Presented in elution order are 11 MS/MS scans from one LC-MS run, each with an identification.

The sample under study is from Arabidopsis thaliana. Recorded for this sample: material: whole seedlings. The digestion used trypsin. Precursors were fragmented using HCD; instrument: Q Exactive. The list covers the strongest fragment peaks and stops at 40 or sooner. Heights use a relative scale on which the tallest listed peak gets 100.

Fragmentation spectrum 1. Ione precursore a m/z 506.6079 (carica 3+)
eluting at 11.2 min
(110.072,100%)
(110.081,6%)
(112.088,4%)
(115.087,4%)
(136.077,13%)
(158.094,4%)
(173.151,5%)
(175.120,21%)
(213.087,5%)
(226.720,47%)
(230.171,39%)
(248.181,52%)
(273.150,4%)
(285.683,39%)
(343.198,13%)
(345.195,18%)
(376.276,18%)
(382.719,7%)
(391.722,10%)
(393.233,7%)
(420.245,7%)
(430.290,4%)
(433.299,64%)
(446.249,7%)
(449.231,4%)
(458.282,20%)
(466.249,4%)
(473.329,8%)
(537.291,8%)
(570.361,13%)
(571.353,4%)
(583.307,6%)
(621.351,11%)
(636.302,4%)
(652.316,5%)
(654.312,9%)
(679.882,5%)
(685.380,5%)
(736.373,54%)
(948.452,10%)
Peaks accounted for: 376.276 [y1 +K(tmt)], 433.299 [y2 +G], 570.361 [y3 +H], 285.683 [y3++], 685.380 [y4 +D], 343.198 [y4++], 391.722 [y5++ +P], 449.231 [y6++ +D], 345.195 [b1 +(tmt)-D], 458.282 [b2 +L], 621.351 [b3 +Y], 736.373 [b4 +D], 948.452 [b6 +PD], 382.719 [y5-H2O++], 430.290 [a2], 213.087 [int(DP)], 110.072 [immonium H], 136.077 [immonium Y], 230.171 [tag ion]
Proposed sequence: (tmt)-DLYDPDHGK(tmt) (prob. 0.99)

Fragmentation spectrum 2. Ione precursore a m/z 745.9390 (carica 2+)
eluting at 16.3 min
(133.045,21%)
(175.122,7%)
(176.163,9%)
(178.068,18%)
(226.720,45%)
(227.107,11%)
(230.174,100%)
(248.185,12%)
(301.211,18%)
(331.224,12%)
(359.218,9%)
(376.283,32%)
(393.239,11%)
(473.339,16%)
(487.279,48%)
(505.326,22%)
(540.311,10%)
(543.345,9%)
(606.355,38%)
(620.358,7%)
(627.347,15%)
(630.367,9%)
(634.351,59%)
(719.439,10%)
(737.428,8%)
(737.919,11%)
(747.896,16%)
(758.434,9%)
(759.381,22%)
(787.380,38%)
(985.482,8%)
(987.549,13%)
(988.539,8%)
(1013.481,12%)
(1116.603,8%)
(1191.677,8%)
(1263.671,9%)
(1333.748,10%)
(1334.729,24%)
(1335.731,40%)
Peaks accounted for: 376.283 [y1 +K(tmt)], 505.326 [y2 +E], 620.358 [y3 +D], 301.211 [b1 +(tmt)-A], 543.345 [b3 +LE], 630.367 [b4 +S], 758.434 [b5 +Q], 737.428 [precursor-NH3++], 230.174 [tag ion], 737.919 [precursor-NH3++ M+1]
Proposed sequence: (tmt)-ALESQIDEK(tmt) (prob. 0.90)

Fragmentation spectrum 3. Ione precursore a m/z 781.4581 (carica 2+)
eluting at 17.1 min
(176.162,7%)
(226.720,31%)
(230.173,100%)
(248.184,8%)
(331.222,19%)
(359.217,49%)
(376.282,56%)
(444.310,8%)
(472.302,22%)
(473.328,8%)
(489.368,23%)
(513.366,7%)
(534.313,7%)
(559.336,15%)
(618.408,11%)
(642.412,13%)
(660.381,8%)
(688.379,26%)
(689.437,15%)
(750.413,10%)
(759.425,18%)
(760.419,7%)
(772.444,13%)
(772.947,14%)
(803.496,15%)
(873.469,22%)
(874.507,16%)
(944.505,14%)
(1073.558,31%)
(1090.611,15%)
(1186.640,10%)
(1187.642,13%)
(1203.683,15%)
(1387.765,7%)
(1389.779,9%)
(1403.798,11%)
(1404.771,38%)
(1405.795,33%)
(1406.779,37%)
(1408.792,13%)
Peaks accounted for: 376.282 [y1 +K(tmt)], 489.368 [y2 +I], 618.408 [y3 +E], 689.437 [y4 +A], 803.496 [y5 +N], 874.507 [y6 +A], 1090.611 [y8 +SE], 1203.683 [y9 +L], 359.217 [b1 +(tmt)-E], 472.302 [b2 +L], 559.336 [b3 +S], 688.379 [b4 +E], 759.425 [b5 +A], 873.469 [b6 +N], 944.505 [b7 +A], 1073.558 [b8 +E], 1186.640 [b9 +I], 331.222 [a1], 444.310 [a2], 660.381 [a4], 772.444 [precursor-H2O++], 772.947 [precursor-NH3++], 230.173 [tag ion], 760.419 [b5 M+1], 1187.642 [b9 M+1]
Proposed sequence: (tmt)-ELSEANAEIK(tmt) (prob. 0.99)

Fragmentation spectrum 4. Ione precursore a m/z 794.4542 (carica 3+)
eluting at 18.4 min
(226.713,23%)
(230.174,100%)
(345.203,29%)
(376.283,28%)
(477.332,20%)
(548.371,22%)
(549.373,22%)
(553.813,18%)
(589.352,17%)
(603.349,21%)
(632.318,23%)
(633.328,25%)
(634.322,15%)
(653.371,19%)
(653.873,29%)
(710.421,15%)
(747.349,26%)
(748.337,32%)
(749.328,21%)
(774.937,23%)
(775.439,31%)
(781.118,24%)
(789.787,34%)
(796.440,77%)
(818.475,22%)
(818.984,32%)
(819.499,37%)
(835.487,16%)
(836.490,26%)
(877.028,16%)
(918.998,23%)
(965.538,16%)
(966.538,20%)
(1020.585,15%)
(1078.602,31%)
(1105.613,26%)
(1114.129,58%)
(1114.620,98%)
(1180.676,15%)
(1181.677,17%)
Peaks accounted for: 376.283 [y1 +K(tmt)], 477.332 [y2 +T], 548.371 [y3 +A], 835.487 [y6 +SAE], 345.203 [b1 +(tmt)-D], 632.318 [b4 +ATD], 747.349 [b5 +D], 230.174 [tag ion]
Proposed sequence: (tmt)-DATDDK(tmt)VTIESAEATK(tmt) (prob. 0.90)

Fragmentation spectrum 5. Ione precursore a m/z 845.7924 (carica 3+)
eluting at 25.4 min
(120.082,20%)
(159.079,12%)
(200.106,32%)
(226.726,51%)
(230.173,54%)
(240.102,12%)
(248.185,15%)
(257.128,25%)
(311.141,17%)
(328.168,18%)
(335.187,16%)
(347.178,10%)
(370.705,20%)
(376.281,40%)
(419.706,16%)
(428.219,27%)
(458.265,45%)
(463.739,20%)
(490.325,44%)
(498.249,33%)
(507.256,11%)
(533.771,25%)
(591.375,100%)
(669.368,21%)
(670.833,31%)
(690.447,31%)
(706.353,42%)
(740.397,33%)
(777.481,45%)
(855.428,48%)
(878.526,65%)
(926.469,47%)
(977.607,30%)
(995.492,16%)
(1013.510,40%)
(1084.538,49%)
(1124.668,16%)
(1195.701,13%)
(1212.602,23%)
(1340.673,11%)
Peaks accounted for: 376.281 [y1 +K(tmt)], 490.325 [y2 +N], 591.375 [y3 +T], 690.447 [y4 +V], 777.481 [y5 +S], 878.526 [y6 +T], 977.607 [y7 +V], 1124.668 [y8 +F], 1195.701 [y9 +A], 458.265 [b2 +(tmt)-NN], 669.368 [b4 +PN], 740.397 [b5 +A], 855.428 [b6 +D], 926.469 [b7 +A], 1013.510 [b8 +S], 1084.538 [b9 +A], 1212.602 [b10 +Q], 1340.673 [b11 +Q], 995.492 [b8-H2O], 159.079 [int(AS)], 200.106 [int(AQ)], 257.128 [int(QQ)], 328.168 [int(AQQ)], 347.178 [int(QAF)], 120.082 [immonium F], 230.173 [tag ion]
Proposed sequence: (tmt)-NNPNADASAQQAFVTSVTNK(tmt) (prob. 0.99)

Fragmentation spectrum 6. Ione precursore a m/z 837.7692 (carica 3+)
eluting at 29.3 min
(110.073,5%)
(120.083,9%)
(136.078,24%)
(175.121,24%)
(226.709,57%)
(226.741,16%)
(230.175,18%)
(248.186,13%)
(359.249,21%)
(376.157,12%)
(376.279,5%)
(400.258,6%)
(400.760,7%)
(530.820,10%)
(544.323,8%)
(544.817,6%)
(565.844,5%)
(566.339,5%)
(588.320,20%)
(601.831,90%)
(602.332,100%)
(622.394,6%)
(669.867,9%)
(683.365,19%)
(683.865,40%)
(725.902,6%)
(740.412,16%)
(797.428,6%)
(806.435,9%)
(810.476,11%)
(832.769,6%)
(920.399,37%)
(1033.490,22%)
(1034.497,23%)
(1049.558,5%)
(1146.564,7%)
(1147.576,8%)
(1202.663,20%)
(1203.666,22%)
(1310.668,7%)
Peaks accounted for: 175.121 [y1 +R], 359.249 [y3 +LA], 588.320 [y5 +ND], 920.399 [y8 +GC(cam)D], 1033.490 [y9 +I], 1146.564 [y10 +L], 544.323 [b8++], 1202.663 [b9 +D], 601.831 [b9++], 683.365 [b10++ +Y], 622.394 [b4-NH3], 810.476 [b6-NH3], 376.157 [int(PYD)], 136.078 [immonium Y], 230.175 [tag ion], 544.817 [b8++ M+1], 602.332 [b9++ M+1], 1034.497 [y9 M+1], 1147.576 [y10 M+1], 1203.666 [b9 M+1]
Proposed sequence: (tmt)-GRPVSTPYDYLIGC(cam)DNDLAR (prob. 0.90)

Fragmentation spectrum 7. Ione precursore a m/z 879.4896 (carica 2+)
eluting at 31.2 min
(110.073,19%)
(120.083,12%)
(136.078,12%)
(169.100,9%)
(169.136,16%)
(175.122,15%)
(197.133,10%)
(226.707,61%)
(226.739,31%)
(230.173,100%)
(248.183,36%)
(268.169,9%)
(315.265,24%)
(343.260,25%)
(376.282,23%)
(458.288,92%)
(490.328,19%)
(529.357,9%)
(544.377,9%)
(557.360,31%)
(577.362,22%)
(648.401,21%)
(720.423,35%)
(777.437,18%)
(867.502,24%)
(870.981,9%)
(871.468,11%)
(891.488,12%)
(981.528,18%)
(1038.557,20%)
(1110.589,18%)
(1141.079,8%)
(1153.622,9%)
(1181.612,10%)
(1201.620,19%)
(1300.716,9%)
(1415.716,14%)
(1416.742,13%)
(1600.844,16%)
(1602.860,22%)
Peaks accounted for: 376.282 [y1 +K(tmt)], 490.328 [y3 +GG], 577.362 [y4 +S], 648.401 [y5 +A], 777.437 [y6 +E], 891.488 [y7 +N], 1038.557 [y8 +F], 1201.620 [y9 +Y], 1300.716 [y10 +V], 1415.716 [y11 +D], 343.260 [b1 +(tmt)-I], 458.288 [b2 +D], 557.360 [b3 +V], 720.423 [b4 +Y], 867.502 [b5 +F], 981.528 [b6 +N], 1110.589 [b7 +E], 1181.612 [b8 +A], 315.265 [a1], 529.357 [a3], 1153.622 [a8], 870.981 [precursor-NH3++], 120.083 [immonium F], 136.078 [immonium Y], 230.173 [tag ion], 1416.742 [y11 M+1]
Proposed sequence: (tmt)-IDVYFNEASGGK(tmt) (prob. 0.99)

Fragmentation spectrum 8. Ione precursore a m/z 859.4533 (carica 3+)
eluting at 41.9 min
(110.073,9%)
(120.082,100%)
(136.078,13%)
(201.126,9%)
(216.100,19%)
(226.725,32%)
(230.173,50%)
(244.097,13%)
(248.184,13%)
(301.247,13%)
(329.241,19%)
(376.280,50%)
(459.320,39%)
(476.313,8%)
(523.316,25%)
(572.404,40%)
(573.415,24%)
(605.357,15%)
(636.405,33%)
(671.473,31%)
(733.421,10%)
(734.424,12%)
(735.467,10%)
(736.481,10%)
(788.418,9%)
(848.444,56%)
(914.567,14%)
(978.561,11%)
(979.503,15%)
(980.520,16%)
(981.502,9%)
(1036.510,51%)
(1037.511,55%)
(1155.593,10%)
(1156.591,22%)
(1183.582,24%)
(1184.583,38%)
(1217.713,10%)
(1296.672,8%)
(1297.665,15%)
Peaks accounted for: 376.280 [y1 +K(tmt)], 523.316 [y2 +M(ox)], 636.405 [y3 +L], 735.467 [y4 +V], 978.561 [y6 +NE], 329.241 [b1 +(tmt)-V], 476.313 [b2 +F], 605.357 [b3 +E], 733.421 [b4 +Q], 848.444 [b5 +D], 1036.510 [b7 +MG], 1183.582 [b8 +F], 1296.672 [b9 +L], 459.320 [y2-CH4SO], 572.404 [y3-CH4SO], 671.473 [y4-CH4SO], 914.567 [y6-CH4SO], 301.247 [a1], 1155.593 [a8], 201.126 [int(LS)], 216.100 [int(SQ)], 244.097 [int(QD)], 120.082 [immonium F], 230.173 [tag ion], 573.415 [y3-CH4SO M+1], 1037.511 [b7 M+1]
Proposed sequence: (tmt)-VFEQDMGFLSSQNEVLM(ox)K(tmt) (prob. 0.99)

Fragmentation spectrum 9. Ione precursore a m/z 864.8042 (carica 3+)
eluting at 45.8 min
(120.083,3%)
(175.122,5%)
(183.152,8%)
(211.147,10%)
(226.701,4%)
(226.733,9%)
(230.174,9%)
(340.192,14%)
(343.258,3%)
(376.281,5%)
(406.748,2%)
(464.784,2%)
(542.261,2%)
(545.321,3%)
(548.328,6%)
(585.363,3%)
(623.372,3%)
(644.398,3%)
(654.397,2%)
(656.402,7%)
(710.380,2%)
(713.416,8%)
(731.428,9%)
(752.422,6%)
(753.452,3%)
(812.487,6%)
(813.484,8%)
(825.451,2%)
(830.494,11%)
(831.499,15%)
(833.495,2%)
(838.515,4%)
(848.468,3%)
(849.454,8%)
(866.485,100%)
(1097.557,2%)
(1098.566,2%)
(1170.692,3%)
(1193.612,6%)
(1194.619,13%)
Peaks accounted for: 175.122 [y1 +R], 548.328 [y4 +PLY], 1193.612 [y10], 545.321 [b3 +(tmt)-VES], 644.398 [b4 +V], 731.428 [b5 +S], 830.494 [b6 +V], 713.416 [b5-H2O], 812.487 [b6-H2O], 120.083 [immonium F], 230.174 [tag ion]
Proposed sequence: (tmt)-VESVSVPLEVMPSGQFEPLYR (prob. 0.90)

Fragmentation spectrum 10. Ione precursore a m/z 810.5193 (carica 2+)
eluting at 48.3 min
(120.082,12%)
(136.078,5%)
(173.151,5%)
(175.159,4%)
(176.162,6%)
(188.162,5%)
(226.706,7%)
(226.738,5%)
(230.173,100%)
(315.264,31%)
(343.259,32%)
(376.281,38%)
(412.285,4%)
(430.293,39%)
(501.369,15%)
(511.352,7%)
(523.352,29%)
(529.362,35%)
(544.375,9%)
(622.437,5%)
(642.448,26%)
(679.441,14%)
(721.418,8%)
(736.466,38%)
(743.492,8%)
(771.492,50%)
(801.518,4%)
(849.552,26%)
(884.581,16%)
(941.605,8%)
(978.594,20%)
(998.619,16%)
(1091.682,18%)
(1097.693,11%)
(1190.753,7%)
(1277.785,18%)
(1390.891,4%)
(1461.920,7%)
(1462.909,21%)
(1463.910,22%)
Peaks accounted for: 376.281 [y1 +K(tmt)], 523.352 [y2 +F], 679.441 [y4 +GV], 736.466 [y5 +G], 849.552 [y6 +L], 978.594 [y7 +E], 1091.682 [y8 +L], 1190.753 [y9 +V], 1277.785 [y10 +S], 343.259 [b1 +(tmt)-I], 430.293 [b2 +S], 529.362 [b3 +V], 642.448 [b4 +L], 771.492 [b5 +E], 884.581 [b6 +L], 941.605 [b7 +G], 998.619 [b8 +G], 1097.693 [b9 +V], 412.285 [b2-H2O], 511.352 [b3-H2O], 315.264 [a1], 501.369 [a3], 743.492 [a5], 801.518 [precursor-H2O++], 120.082 [immonium F], 230.173 [tag ion]
Proposed sequence: (tmt)-ISVLELGGVFK(tmt) (prob. 0.99)

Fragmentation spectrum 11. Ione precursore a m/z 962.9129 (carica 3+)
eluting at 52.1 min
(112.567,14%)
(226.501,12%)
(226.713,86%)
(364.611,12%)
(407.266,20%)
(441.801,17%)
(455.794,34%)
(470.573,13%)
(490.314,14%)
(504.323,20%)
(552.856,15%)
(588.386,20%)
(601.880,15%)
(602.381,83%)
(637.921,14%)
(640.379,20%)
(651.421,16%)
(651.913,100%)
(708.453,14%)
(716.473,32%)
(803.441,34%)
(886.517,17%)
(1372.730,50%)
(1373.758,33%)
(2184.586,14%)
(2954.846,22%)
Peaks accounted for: 640.379 [y6], 803.441 [y7 +Y], 1372.730 [y12], 716.473 [b2 +(tmt)-K(tmt)E], 407.266 [b3++ +P], 455.794 [b4++ +P], 504.323 [b5++ +P], 602.381 [b7++ +PV], 651.913 [b8++ +V], 708.453 [b9++ +L]
Proposed sequence: (tmt)-K(tmt)EPPPPVVLVPPLFDYPPLSAR (prob. 0.99)